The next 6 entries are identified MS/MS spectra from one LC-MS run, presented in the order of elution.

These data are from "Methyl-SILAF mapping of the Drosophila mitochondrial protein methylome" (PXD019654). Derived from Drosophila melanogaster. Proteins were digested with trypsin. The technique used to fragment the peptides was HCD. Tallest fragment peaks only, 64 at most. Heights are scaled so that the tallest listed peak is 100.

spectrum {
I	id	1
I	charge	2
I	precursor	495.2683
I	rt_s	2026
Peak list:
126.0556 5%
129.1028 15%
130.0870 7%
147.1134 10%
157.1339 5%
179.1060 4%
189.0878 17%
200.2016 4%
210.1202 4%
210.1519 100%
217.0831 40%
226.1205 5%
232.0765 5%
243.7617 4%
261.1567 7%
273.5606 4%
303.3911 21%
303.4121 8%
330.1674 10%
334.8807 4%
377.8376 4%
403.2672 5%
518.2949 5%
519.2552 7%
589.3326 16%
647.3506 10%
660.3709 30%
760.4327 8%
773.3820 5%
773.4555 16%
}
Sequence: SELAADKQK
Assignment confidence: 99%
Share of listed intensity explained: 45% | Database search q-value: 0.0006 | From protein: Distal membrane arm assembly component 2 (Dmac2, Q9VPC1)
Labelled peaks:
* 129.10 = y1-H2O
* 130.09 = y1-NH3
* 147.11 = y1
* 189.09 = a2
* 217.08 = b2
* 330.17 = b3
* 403.27 = y3
* 518.29 = y4
* 589.33 = y5
* 660.37 = y6
* 773.46 = y7

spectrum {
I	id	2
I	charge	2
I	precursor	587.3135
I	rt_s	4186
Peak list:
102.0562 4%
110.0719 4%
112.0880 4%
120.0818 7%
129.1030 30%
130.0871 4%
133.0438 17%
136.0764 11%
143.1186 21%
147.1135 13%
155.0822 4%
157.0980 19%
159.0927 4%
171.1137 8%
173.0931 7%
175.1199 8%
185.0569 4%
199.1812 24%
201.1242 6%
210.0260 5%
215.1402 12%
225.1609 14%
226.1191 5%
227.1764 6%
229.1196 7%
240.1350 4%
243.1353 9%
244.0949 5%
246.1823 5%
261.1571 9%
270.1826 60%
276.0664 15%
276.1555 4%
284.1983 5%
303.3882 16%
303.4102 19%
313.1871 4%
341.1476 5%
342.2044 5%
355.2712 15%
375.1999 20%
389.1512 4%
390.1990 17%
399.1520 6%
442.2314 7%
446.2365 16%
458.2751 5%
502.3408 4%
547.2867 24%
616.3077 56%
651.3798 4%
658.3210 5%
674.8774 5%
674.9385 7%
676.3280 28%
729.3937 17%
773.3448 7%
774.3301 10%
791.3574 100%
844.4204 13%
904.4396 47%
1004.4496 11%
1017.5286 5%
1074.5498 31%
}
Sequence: VGLIDETANNK
Assignment confidence: 99%
Share of listed intensity explained: 60% | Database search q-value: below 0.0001 | From protein: Enoyl-CoA delta isomerase 1, mitochondrial (Dmel\CG4598, Q9VL68)
Labelled peaks:
* 102.06 = Imm-E
* 129.10 = a2
* 130.09 = y1-NH3
* 143.12 = int(GL-CO)
* 147.11 = y1
* 155.08 = int(TA-H2O)
* 157.10 = b2
* 171.11 = int(GL)
* 173.09 = int(TA)
* 199.18 = int(LI-CO)
* 201.12 = int(ID-CO)
* 227.18 = int(LI)
* 229.12 = int(ID)
* 261.16 = y2
* 270.18 = b3
* 284.20 = int(GLI)
* 342.20 = int(LID)
* 375.20 = y3
* 446.24 = y4
* 547.29 = y5
* 658.32 = y6-H2O
* 676.33 = y6
* 773.34 = y7-H2O
* 774.33 = y7-NH3
* 791.36 = y7
* 904.44 = y8
* 1017.53 = y9
* 1074.55 = y10

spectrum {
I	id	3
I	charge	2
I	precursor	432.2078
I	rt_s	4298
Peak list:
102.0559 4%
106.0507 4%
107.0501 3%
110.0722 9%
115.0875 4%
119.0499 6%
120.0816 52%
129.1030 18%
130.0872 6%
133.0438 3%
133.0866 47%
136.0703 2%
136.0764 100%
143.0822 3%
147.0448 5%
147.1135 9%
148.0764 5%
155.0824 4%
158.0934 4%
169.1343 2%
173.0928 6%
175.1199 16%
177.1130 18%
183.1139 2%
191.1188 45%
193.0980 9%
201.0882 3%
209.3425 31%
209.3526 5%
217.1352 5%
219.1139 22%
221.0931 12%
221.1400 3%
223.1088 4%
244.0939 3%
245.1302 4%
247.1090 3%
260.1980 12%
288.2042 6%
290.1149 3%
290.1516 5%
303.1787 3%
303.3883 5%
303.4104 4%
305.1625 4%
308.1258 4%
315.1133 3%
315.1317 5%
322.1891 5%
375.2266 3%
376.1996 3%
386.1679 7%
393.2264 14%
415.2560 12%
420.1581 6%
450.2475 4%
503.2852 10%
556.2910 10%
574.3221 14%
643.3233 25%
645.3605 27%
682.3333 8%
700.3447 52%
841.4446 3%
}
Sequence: YGSYAFR
Assignment confidence: 99%
Share of listed intensity explained: 52% | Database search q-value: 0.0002 | From protein: Chitinase-like protein Idgf3 (Idgf3, Q8MLZ7)
Labelled peaks:
* 120.08 = Imm-F
* 136.08 = Imm-Y
* 158.09 = y1-NH3
* 175.12 = y1
* 191.12 = int(AF-CO)
* 193.10 = a2
* 219.11 = int(AF)
* 221.09 = b2
* 290.11 = b3-H2O
* 305.16 = y2-NH3
* 308.13 = b3
* 322.19 = y2
* 376.20 = y3-NH3
* 393.23 = y3
* 556.29 = y4
* 643.32 = y5
* 682.33 = y6-H2O
* 700.34 = y6

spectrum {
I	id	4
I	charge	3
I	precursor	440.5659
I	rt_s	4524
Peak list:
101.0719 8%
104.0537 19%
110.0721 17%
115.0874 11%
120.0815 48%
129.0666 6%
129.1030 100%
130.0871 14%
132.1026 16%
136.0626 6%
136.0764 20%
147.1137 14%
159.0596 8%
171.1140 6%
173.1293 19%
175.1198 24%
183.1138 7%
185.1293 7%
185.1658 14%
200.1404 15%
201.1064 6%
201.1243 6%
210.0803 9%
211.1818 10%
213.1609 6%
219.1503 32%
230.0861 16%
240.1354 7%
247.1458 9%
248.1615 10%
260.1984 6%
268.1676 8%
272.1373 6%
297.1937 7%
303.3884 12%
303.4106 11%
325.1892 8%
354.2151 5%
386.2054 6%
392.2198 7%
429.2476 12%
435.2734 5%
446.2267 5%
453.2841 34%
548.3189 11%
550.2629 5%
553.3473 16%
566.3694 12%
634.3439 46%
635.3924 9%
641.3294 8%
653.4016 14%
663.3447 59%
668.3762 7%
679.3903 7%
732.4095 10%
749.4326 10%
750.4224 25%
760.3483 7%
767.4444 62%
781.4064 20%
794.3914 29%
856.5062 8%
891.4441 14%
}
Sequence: AKQTPMDRPYL
Assignment confidence: 99%
Share of listed intensity explained: 23% | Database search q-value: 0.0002 | From protein: Large ribosomal subunit protein mL42 (mRpL42, Q7K0A0)
Labelled peaks:
* 101.07 = Imm-Q
* 104.05 = Imm-M
* 132.10 = y1
* 136.08 = Imm-Y
* 183.11 = b2-NH3
* 200.14 = b2
* 392.22 = y3
* 429.25 = b4
* 446.23 = y7++
* 548.32 = y4
* 663.34 = y5
* 760.35 = int(PMDRPY)
* 794.39 = y6
* 891.44 = y7

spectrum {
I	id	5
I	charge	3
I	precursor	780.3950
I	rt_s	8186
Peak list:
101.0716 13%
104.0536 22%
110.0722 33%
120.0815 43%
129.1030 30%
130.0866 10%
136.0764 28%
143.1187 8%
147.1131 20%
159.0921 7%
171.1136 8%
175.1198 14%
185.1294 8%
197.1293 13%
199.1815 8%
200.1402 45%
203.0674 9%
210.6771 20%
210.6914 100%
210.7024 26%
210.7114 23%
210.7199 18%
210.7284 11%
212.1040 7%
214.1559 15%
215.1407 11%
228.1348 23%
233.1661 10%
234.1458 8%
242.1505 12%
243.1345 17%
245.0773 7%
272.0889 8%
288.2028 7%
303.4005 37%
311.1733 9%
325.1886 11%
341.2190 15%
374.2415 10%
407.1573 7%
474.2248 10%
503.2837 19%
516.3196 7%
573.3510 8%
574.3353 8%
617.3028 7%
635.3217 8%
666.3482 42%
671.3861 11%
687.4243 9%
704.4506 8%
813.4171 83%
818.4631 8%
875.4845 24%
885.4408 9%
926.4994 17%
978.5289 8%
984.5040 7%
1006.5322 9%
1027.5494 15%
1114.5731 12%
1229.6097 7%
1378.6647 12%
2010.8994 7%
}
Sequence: QLVIHLMGMSDSTIFYENLK
Assignment confidence: 90%
Share of listed intensity explained: 58% | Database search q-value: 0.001
Labelled peaks:
* 101.07 = a1
* 104.05 = Imm-M
* 110.07 = Imm-H
* 120.08 = Imm-F
* 129.10 = y1-H2O
* 130.09 = y1-NH3
* 136.08 = Imm-Y
* 147.11 = y1
* 197.13 = int(TI-H2O)
* 200.14 = int(NL-CO)
* 203.07 = int(SD)
* 214.16 = a2
* 215.14 = int(TI)
* 228.13 = int(NL)
* 242.15 = b2
* 341.22 = b3
* 374.24 = y3
* 407.16 = int(YEN)
* 503.28 = y4
* 573.35 = b5-H2O
* 574.34 = b5-NH3
* 666.35 = y5
* 687.42 = b6-NH3
* 704.45 = b6
* 813.42 = y6
* 818.46 = b7-NH3
* 875.48 = b8-NH3
* 926.50 = y7
* 1006.53 = b9-NH3
* 1027.55 = y8
* 1114.57 = y9
* 1229.61 = y10

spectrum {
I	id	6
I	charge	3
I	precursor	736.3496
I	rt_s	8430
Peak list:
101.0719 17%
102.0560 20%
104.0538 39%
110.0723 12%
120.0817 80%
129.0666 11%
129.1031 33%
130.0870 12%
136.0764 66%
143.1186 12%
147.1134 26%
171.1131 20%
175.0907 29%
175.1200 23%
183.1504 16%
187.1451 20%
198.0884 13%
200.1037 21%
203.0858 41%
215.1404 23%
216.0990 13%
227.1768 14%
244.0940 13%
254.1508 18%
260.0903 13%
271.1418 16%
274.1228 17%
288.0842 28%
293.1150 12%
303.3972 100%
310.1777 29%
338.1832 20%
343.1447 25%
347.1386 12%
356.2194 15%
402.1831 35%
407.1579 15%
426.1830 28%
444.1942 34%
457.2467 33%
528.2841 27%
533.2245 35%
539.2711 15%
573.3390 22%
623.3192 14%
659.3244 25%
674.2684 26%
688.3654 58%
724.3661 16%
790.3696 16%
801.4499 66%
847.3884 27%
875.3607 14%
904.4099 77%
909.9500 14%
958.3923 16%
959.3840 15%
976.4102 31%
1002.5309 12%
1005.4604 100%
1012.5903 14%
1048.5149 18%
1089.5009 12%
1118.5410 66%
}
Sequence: MAAQMPMNTIITGGMMAFYK
Assignment confidence: 99%
Share of listed intensity explained: 63% | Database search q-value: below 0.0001 | From protein: Sideroflexin-1-3 (Sfxn1-3, Q9VN13)
Labelled peaks:
* 101.07 = Imm-Q
* 104.05 = Imm-M
* 120.08 = Imm-F
* 129.10 = y1-H2O
* 130.09 = y1-NH3
* 136.08 = Imm-Y
* 147.11 = y1
* 175.09 = a2
* 187.15 = int(TI-CO)
* 198.09 = int(NT-H2O)
* 200.10 = int(AQ)
* 203.09 = b2
* 215.14 = int(TI)
* 216.10 = int(NT)
* 227.18 = int(II)
* 271.14 = int(AAQ)
* 274.12 = b3
* 310.18 = y2
* 343.14 = int(PMN)
* 347.14 = int(MNT)
* 402.18 = b4
* 444.19 = y8-NH3++
* 457.25 = y3
* 528.28 = y4
* 533.22 = b5
* 659.32 = y5
* 790.37 = y6
* 847.39 = y7
* 875.36 = b8
* 904.41 = y8
* 958.39 = b9-H2O
* 959.38 = b9-NH3
* 976.41 = b9
* 1005.46 = y9
* 1089.50 = b10
* 1118.54 = y10